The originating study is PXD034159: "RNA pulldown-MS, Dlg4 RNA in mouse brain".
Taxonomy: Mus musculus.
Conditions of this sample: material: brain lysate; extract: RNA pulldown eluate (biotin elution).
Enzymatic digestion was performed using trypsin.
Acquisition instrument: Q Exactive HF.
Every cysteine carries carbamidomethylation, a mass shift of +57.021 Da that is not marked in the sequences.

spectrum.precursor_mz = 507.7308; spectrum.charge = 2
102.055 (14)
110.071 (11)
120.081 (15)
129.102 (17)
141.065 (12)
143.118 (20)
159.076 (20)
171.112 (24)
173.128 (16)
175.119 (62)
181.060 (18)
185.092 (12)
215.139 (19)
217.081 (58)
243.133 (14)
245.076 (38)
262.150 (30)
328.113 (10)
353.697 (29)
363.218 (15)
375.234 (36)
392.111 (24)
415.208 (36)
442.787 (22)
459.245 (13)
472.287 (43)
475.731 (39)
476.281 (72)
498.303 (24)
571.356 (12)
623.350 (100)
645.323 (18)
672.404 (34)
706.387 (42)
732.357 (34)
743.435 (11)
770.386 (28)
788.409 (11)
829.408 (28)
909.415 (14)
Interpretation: DEM[+15.9949]FTLSR
Match probability: 99%
Not ruled out: none found
Mods: oxidation on M3; Elemental formula: C42H67N11O16S; Mass error: -1.7 ppm; Intensity explained: 54%; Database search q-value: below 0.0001; Protein: Myosin-14 (Myh14, Q6URW6); Location: 1690-1697; Organism: Mus musculus; Order taken from the database: D1-E2
Annotation: 102.06: imm(E); 120.08: imm(F); 175.12: y1; 215.14: internal TL; 217.08: a2; 245.08: b2; 262.15: y2; 328.11: b3-CH4SO; 375.23: y3; 392.11: b3; 475.73: parent-CH4SO++; 476.28: y4; 623.35: y5; 706.39: y6-CH4SO; 770.39: y6
Probable co-eluting peptide: GEPSWFHR/2 at m/z 508.24, with 459.25: y3; 645.32: y4; 732.36: y5; 829.41: y6